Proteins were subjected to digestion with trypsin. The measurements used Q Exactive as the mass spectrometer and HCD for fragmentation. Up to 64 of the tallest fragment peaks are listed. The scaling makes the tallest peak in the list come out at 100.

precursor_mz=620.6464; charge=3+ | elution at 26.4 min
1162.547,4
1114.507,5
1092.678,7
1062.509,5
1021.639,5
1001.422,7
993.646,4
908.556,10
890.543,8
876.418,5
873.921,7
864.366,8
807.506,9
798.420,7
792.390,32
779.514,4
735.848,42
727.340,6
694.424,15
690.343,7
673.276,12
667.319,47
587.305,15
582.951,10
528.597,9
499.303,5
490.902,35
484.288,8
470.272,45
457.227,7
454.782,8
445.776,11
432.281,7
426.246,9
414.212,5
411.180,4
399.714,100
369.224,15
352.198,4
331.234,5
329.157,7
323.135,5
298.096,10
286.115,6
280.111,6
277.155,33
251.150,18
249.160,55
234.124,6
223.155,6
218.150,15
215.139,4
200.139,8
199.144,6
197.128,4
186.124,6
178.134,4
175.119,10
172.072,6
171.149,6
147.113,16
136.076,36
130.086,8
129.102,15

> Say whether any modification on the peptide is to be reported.
Yes, the following: carbamidomethylation on C5.

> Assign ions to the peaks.
175.119 = y1, 369.224 = y3, 470.272 = y4, 798.420 = y7, 399.714 = y7++, 457.227 = y8++, 587.305 = y10++, 667.319 = y11++, 735.848 = y12++, 490.902 = y12+++, 792.390 = y13++, 528.597 = y13+++, 873.921 = y14++, 582.951 = y14+++, 277.155 = b2, 1062.509 = b8, 352.198 = y3-NH3, 727.340 = y12-NH3++, 249.160 = a2, 223.155 = internal LH-CO, 251.150 = internal LH, 298.096 = internal HC(cam), 329.157 = internal DGR, 411.180 = internal LHC(cam), 414.212 = internal YLH, 136.076 = imm(Y)

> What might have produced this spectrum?
  IYLHC(cam)FLDGRDTPPR (99%)